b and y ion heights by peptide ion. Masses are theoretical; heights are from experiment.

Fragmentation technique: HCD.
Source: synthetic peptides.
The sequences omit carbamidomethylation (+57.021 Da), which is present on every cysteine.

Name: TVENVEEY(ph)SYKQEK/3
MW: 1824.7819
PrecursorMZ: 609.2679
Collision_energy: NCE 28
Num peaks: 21
147.113 160 y(1)
201.123 659 b(2)
276.155 80 y(2)
330.166 100 b(3)
404.214 120 y(3)
444.209 30 b(4)
513.221 80 y(7)^2
532.309 100 y(4)
543.277 20 b(5)
577.742 150 y(8)^2
642.263 260 y(9)^2
691.797 340 y(10)^2
695.372 80 y(5)
748.819 350 y(11)^2
782.404 130 y(6)
813.340 999 y(12)^2
862.874 110 y(13)^2
1025.434 190 y(7)
1154.477 170 y(8)
1283.519 190 y(9)
1382.588 20 y(10)

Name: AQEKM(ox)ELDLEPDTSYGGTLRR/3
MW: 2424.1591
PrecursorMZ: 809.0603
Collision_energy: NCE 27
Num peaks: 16
175.119 100 y(1)
200.103 500 b(2)
329.146 200 b(3)
505.773 999 y(9)^2
611.812 899 y(11)^2
676.334 200 y(12)^2
732.876 999 y(13)^2
790.389 500 y(14)^2
846.931 500 y(15)^2
911.453 599 y(16)^2
961.430 200 b(8)
984.970 799 y(17)^2
1010.538 100 y(9)
1049.018 300 y(18)^2
1113.539 400 y(19)^2
1203.556 100 b(10)

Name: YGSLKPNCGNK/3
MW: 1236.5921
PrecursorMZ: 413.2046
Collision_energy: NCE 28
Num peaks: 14
147.113 50 y(1)
221.092 150 b(2)
261.156 40 y(2)
308.124 30 b(3)
318.177 30 y(3)
345.155 30 y(6)^2
409.203 170 y(7)^2
465.745 80 y(8)^2
478.208 50 y(4)
509.261 190 y(9)^2
537.772 789 y(10)^2
592.251 30 y(5)
689.304 999 y(6)
817.398 140 y(7)

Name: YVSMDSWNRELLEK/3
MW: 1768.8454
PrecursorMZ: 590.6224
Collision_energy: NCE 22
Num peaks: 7
263.139 180 b(2)
350.171 10 b(3)
587.814 30 y(9)^2
645.328 30 y(10)^2
710.848 40 y(11)^2
754.364 999 y(12)^2
803.898 70 y(13)^2

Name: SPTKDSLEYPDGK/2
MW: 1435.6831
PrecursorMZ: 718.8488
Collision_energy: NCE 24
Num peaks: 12
204.134 599 y(2)
414.235 200 b(4)
416.214 999 y(4)
529.262 200 b(5)
579.277 400 y(5)
626.806 400 y(11)^2
675.333 200 y(12)^2
858.420 400 b(8)
908.436 400 y(8)
1021.484 799 b(9)
1023.463 599 y(9)
1233.563 599 b(11)

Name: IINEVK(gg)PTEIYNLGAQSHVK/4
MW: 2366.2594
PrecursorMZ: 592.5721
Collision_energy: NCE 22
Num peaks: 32
227.175 230 b(2)
335.188 10 y(6)^2
341.218 30 b(3)
363.698 30 y(7)^2
406.237 140 b(6)^2
420.240 10 y(8)^2
454.764 20 b(7)^2
470.261 80 b(4)
505.287 20 b(8)^2
519.607 260 y(14)^3
558.793 70 y(10)^2
569.329 100 b(5)
569.809 20 b(9)^2
598.331 30 y(5)
600.320 130 y(15)^3
615.336 70 y(11)^2
633.343 100 y(16)^3
669.368 50 y(6)
676.357 80 y(17)^3
679.857 70 y(12)^2
707.882 20 b(11)^2
714.371 999 y(18)^3
726.389 150 y(7)
730.381 60 y(13)^2
752.066 190 y(19)^3
764.904 40 b(12)^2
778.907 699 y(14)^2
811.467 90 b(6)
839.473 20 y(8)
899.976 60 y(15)^2
949.505 30 b(16)^2
953.516 20 y(9)